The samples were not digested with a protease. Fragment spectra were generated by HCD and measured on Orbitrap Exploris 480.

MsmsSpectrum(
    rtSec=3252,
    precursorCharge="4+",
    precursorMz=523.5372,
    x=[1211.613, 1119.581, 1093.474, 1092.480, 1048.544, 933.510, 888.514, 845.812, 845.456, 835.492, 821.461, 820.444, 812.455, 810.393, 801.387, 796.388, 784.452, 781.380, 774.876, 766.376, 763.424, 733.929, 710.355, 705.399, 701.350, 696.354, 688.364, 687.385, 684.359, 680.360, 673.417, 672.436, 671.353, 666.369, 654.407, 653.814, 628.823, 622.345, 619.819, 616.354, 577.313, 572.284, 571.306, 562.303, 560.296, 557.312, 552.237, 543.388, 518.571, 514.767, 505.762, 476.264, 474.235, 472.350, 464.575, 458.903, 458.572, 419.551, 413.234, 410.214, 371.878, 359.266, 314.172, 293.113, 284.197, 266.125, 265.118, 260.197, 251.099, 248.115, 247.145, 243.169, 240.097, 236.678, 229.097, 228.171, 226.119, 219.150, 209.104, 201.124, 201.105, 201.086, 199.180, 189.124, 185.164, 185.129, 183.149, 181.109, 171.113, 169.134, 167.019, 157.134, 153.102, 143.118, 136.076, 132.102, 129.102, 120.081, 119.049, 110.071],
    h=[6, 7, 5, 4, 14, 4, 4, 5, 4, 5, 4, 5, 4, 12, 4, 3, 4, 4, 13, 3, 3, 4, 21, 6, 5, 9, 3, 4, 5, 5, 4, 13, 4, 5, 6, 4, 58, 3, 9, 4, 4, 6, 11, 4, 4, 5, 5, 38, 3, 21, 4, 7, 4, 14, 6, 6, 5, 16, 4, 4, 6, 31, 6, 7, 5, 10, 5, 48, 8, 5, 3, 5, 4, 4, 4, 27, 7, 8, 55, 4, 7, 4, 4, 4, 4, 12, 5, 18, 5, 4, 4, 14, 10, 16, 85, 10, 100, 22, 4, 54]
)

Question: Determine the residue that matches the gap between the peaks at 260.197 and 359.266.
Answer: A difference of 99.069 is observed; it matches valine (V), residue mass 99.068.

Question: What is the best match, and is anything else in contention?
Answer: HAGPITKHGEIDYEAIVKL
Certainty: confident

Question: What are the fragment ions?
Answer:
110.07	imm. H
132.10	y1+
136.08	imm. Y
157.13	internal-AI-CO
181.11	a2+
185.13	internal-AI
201.09	internal-EA
209.10	b2+
226.12	internal-AGP
228.17	internal-VK
236.68	y4++
243.17	y2-NH3+
248.12	b3-H2O+
260.20	y2+
265.12	internal-YE-CO
266.13	b3+
284.20	internal-AIV
293.11	internal-YE
314.17	internal-EAI
359.27	y3+
419.55	b12+++
472.35	y4+
476.26	b5+
505.76	b10-H2O++
514.77	b10++
543.39	y5+
562.30	b11-H2O++
571.31	b11++
577.31	b6+
619.82	b12-H2O++
628.82	b12++
672.44	y6+
701.35	b13-H2O++
705.40	b7+
710.36	b13++
774.88	b14++
801.39	b15-H2O++
810.39	b15++
835.49	y7+